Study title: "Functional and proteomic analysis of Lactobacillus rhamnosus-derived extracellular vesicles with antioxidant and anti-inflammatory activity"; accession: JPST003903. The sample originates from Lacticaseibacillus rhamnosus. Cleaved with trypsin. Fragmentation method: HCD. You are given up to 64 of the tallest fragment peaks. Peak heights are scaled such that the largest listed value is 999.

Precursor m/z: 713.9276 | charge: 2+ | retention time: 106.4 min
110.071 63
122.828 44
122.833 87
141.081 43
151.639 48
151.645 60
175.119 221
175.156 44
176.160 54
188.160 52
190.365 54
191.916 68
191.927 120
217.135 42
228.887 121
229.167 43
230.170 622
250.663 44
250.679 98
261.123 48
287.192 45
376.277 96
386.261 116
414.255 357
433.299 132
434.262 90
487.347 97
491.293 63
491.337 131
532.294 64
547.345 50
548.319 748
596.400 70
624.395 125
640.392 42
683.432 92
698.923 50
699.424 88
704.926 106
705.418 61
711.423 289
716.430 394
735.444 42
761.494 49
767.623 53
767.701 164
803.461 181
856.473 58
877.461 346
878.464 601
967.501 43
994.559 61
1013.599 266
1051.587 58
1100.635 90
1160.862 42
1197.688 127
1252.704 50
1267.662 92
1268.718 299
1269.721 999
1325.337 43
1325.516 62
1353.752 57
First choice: [TMT6plex]-PSPLSPWGK[TMT6plex] [very strong, 99%]
Modified residues: a TMT 6/10/11-plex tag on the N-terminus and a TMT 6/10/11-plex tag on K9
Chemical formula: C62[13C]8H109N13[15N]2O16
Calculated monoisotopic mass: 1425.8386 Da
Precursor mass error: +1.4 ppm
Matched intensity: 34%
Backbone bonds with an ion: 6 of 8
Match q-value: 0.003
From protein: Large ribosomal subunit protein uL2 (rplB, A0A2A5L381)
Location: 245-253
Protein's organism: Lacticaseibacillus rhamnosus
Measured neutral mass: 1425.841 Da
Order not shown by the fragments: P3-L4, P6-W7
Assignments: 376.277: y1 | 433.299: y2 | 716.430: y4 | 803.461: y5 | 1013.599: y7 | 1100.635: y8 | 414.255: b2 | 624.395: b4 | 711.423: b5 | 994.559: b7 | 1051.587: b8 | 386.261: a2 | 596.400: a4 | 683.432: a5 | 704.926: prec-H2O^2 | 705.418: prec-NH3^2 | 230.170: intact tag